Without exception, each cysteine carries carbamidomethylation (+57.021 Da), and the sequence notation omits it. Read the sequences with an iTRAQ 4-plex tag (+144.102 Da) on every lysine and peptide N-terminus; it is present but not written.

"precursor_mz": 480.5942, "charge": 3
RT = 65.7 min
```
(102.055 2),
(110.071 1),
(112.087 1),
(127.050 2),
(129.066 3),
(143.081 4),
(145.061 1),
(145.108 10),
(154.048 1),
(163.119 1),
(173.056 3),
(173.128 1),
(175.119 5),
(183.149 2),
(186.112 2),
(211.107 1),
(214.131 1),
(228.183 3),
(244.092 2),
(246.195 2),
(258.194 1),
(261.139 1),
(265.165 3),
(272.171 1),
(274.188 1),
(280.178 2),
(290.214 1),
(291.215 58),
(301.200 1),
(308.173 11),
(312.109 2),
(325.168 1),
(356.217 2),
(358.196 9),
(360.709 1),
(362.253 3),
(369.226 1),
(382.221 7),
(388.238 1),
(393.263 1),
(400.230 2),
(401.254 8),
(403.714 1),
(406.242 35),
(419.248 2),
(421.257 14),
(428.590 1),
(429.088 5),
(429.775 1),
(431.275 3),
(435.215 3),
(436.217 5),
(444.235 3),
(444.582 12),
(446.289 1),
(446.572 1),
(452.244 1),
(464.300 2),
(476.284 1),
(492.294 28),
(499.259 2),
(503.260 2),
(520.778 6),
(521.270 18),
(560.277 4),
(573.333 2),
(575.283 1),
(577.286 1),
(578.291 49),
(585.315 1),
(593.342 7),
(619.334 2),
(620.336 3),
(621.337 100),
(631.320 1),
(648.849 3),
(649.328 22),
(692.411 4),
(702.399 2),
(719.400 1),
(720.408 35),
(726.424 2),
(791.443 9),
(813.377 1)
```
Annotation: 102.055 imm E, 129.066 int. AG, 143.081 int. AA, 145.061 int. GD-CO, 145.108 whole tag, 173.056 int. GD, 244.092 int. AGD, 261.139 y3²⁺, 274.188 y1-NH3, 280.178 a1, 291.215 y1, 308.173 b1, 325.168 y5²⁺, 388.238 y2-H2O, 393.263 a2, 406.242 y2, 421.257 b2, 464.300 a3, 492.294 b3, 503.260 y3-H2O, 521.270 y3, 560.277 y4-H2O, 578.291 y4, 593.342 a4, 621.337 b4, 631.320 y5-H2O, 649.328 y5, 692.411 a5, 702.399 b5-H2O, 720.408 b5, 791.443 b6
Likeliest peptide: YLAEVAAGDDK - 99%
Chemical formula: C58[13C]6H102N14[15N]2O21 | Calculated monoisotopic mass: 1438.7547 Da | Mass error: +4.2 ppm | Explained intensity: 77% | Backbone bonds with an ion: 10 of 10 | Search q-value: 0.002 | From protein: 14-3-3 protein zeta/delta (YWHAZ, P63104) | Position in protein: 128-138 | Species: Homo sapiens | Precursor neutral mass: 1438.761 Da

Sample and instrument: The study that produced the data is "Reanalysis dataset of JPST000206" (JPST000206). The sample under study is from Homo sapiens. Sample conditions: strain: HCT116; material: cells; extract: IMAC phosphopeptide enrichment; itraq mix: metastatic clone (116, 117) and non-metastatic parent clone (114, 115). Digestion enzyme: trypsin. Recorded on LTQ Orbitrap Velos.